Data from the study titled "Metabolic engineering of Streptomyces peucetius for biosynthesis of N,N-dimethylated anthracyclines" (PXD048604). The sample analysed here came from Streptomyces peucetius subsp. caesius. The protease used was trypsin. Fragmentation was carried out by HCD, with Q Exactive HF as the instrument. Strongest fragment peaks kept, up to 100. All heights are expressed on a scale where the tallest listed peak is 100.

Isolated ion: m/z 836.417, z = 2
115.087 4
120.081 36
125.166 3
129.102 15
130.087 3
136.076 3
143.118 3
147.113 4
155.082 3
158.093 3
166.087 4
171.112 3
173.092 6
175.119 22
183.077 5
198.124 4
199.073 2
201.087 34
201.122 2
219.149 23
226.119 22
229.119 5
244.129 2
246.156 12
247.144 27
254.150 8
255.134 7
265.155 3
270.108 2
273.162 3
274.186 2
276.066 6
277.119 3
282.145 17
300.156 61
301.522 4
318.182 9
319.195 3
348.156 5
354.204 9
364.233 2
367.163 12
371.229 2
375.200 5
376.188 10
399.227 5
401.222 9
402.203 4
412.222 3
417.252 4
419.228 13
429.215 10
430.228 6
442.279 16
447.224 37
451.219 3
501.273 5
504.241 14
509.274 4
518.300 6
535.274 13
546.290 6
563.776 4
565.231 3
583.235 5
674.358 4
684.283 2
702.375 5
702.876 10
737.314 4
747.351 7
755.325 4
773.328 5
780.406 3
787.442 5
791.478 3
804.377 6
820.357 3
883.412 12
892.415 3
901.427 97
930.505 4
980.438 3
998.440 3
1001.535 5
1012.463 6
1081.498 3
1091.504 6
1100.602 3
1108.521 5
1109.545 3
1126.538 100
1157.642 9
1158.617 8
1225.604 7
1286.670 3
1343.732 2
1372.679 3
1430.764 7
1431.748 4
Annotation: 147.113 is y1 +K | 319.195 is y3 +TA | 535.274 is y5 +SE | 747.351 is y7 +PD | 804.377 is y8 +G | 901.427 is y9 +P | 451.219 is y9^2+ | 1126.538 is y11 +PQ | 563.776 is y11^2+ | 1225.604 is y12 +V | 1372.679 is y13 +F | 201.087 is b2 +EA | 300.156 is b3 +V | 447.224 is b4 +F | 546.290 is b5 +V | 129.102 is y1-H2O | 130.087 is y1-NH3 | 201.122 is y2-NH3 | 430.228 is y4-H2O | 883.412 is y9-H2O | 1012.463 is y10-NH3 | 1108.521 is y11-H2O | 183.077 is b2-H2O | 282.145 is b3-H2O | 429.215 is b4-H2O | 173.092 is a2 | 419.228 is a4 | 518.300 is a5 | 143.118 is internal AV-CO | 155.082 is internal PG | 171.112 is internal AV | 198.124 is internal PQ-CO | 219.149 is internal VF-CO | 226.119 is internal PQ | 247.144 is internal VF | 270.108 is internal GPD | 318.182 is internal AVF | 367.163 is internal PGPD | 417.252 is internal AVFV | 583.235 is internal PGPDSE | 120.081 is imm F
Interpretation: EAVFVPQPGPDSETAK [confident]
Modifications: none
Chemical formula: C74H114N18O26
Calculated monoisotopic mass: 1670.8152 Da
Share of listed intensity explained: 68%
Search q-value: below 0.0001
Taxon: Streptomyces peucetius
Neutral mass: 1670.819 Da
Residues whose order the peaks leave open: E1-A2, P6-Q7, P10-D11, S12-E13, T14-A15
Probable co-eluting peptide: IKSSVGVDVIGGNVATR/2 at m/z 836.48, with 175.119 is y1 | 674.358 is y7 | 787.442 is y8 | 1001.535 is y10 | 1100.602 is y11 | 1343.732 is y14 | 1430.764 is y15